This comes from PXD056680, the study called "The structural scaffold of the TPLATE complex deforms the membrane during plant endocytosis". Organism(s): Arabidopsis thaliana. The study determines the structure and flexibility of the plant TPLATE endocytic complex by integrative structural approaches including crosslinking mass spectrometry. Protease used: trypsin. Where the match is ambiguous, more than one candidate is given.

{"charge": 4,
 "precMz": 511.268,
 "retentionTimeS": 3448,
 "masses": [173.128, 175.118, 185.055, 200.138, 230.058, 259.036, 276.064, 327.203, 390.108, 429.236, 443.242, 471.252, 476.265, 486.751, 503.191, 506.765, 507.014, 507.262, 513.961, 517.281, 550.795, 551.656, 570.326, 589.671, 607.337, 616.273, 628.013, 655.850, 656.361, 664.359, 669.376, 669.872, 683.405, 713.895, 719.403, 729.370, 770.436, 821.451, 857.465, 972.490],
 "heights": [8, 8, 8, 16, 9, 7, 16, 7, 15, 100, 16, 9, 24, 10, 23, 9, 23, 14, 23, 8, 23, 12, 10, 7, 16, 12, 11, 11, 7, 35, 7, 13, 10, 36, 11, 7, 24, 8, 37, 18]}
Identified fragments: y4 at 517.281, y7 at 857.465, y7++ at 429.236, y8 at 972.490, y8++ at 486.751, y9++ at 550.795, y10++ at 607.337, y11++ at 664.359, y11+++ at 443.242, y12++ at 713.895, y12+++ at 476.265, y13++ at 770.436, y13+++ at 513.961, y14+++ at 551.656, y15+++ at 589.671, y16+++ at 628.013, b2 at 276.064, b3 at 390.108, b4 at 503.191, b5 at 616.273, y5-NH3 at 656.361, y11-NH3++ at 655.850, precursor-H2O++++ at 506.765, precursor-NH3++++ at 507.014, internal LVN at 327.203, internal NLKD at 471.252, precursor-NH3++++ M+1 at 507.262
Match: C(+57.02)DNLLVNLKDPSRPIC(+57.02)K
Confidence: 99%
Other contenders: none
Modified residues: carbamidomethylation on C1 and carbamidomethylation on C16
Formula: C86H148N26O27S2
Calculated monoisotopic mass: 2041.0449 Da
Matched intensity: 82%
Backbone bonds with an ion: 11 of 16
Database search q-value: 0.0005
Observed mass: 2041.043 Da
Order not fixed by the main ion series: P11-R13, P14-K17